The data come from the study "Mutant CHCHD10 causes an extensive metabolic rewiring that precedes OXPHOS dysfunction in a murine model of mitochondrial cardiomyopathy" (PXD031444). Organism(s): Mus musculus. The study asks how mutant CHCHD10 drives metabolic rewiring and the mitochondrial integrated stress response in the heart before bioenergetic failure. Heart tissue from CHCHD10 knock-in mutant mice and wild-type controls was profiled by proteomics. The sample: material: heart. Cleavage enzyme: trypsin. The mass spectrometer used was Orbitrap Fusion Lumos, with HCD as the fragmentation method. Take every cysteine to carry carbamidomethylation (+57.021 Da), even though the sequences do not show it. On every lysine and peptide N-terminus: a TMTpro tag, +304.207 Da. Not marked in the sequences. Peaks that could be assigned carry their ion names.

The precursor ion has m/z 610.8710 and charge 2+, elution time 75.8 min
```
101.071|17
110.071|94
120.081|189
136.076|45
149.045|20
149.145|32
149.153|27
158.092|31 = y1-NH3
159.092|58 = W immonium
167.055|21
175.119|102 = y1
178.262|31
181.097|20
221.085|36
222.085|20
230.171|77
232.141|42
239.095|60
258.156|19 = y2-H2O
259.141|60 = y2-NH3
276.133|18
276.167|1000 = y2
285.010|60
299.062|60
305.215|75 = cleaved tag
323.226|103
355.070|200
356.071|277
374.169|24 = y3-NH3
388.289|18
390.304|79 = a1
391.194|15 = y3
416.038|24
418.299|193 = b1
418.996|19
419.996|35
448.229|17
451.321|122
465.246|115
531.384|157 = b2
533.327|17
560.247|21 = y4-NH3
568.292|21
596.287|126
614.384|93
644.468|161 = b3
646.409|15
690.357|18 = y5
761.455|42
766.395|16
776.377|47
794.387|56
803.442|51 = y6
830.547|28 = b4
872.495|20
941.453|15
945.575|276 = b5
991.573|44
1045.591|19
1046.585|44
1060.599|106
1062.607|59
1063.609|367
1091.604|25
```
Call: ILLWDTR (99%)
Chemical formula: C51[13C]7H94N12[15N]2O14; Theoretical neutral mass: 1219.7249 Da; Mass error: +2.0 ppm; Backbone bonds with an ion: 6 of 6; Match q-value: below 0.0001; Organism: Mus musculus; Precursor neutral mass: 1219.727 Da; Stretches of unproven order: none